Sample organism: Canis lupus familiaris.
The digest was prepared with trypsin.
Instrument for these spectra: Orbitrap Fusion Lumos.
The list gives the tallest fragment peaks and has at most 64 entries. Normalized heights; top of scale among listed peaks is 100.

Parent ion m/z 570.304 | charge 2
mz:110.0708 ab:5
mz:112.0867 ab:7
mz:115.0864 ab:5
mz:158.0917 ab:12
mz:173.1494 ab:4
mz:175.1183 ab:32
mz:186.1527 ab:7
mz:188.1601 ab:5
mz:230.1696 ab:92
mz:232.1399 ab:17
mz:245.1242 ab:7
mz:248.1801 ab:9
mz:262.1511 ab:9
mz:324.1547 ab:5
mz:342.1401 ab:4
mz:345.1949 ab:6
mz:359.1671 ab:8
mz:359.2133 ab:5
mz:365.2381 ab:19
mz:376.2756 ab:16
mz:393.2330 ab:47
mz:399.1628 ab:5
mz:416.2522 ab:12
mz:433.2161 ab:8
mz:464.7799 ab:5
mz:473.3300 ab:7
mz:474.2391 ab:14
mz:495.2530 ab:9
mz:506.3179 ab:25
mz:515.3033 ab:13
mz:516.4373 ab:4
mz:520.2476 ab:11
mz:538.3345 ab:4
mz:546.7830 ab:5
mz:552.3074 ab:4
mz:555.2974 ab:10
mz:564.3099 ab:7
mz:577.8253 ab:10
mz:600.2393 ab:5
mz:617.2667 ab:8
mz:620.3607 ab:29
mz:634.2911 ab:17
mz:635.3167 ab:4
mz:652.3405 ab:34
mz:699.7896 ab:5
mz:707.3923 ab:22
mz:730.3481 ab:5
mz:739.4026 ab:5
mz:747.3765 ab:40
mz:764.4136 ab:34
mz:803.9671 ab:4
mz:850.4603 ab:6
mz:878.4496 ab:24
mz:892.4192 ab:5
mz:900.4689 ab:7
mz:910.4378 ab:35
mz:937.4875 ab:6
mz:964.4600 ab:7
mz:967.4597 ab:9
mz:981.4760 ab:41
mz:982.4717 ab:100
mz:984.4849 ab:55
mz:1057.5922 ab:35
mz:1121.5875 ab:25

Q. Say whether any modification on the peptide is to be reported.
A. Yes, namely a TMT 6/10/11-plex tag on the N-terminus.

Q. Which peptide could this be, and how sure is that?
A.
1) [+229.1629]-YLNSGNSR, probability 99%

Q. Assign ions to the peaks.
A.
  112.0867 imm. R-NH3
  158.0917 y1-NH3
  175.1183 y1
  230.1696 whole tag
  245.1242 y2-NH3
  262.1511 y2
  359.1671 y3-NH3
  365.2381 a1
  393.2330 b1
  433.2161 y4
  506.3179 b2
  520.2476 y5
  617.2667 y6-NH3
  620.3607 b3
  634.2911 y6
  707.3923 b4
  730.3481 y7-NH3
  747.3765 y7
  764.4136 b5
  850.4603 a6
  878.4496 b6